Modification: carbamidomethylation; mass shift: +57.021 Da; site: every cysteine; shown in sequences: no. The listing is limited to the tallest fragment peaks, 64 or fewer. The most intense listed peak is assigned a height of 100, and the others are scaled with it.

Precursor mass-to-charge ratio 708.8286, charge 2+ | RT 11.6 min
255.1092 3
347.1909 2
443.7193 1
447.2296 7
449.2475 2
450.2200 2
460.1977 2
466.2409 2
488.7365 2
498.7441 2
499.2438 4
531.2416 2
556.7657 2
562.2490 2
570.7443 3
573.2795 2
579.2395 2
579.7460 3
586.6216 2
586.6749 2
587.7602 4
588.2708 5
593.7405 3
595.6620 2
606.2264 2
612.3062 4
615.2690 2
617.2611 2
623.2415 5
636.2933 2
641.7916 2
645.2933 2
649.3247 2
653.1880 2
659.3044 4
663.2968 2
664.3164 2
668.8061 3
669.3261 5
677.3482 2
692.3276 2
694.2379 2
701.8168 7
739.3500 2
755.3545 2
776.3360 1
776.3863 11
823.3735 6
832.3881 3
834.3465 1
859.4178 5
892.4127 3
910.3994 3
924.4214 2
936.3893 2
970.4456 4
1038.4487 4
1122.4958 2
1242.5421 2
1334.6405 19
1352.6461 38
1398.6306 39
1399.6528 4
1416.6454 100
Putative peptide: ELNHM[Oxidation]LTDTGNR (confidence 0.90)
PTMs: oxidation on M5 | Molecular formula: C56H93N19O22S | Calculated monoisotopic mass: 1415.6463 Da | Precursor mass error: -2.6 ppm | Intensity explained: 38% | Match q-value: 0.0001 | Protein match: Protein S100-A16 (S100A16, Q0VCM0) | Residues: 45-56 | Neutral mass: 1415.643 Da
Ions assigned: 447.2296 y4, 562.2490 y5, 587.7602 y10²⁺, 645.2933 y6-H2O, 663.2968 y6, 776.3863 y7, 859.4178 y8-CH4SO, 970.4456 b8, 1242.5421 b11, 1416.6454 parent

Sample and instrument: Sample source (organism): Bos taurus. The proteins were cleaved with trypsin. The peptides were measured on timsTOF Pro.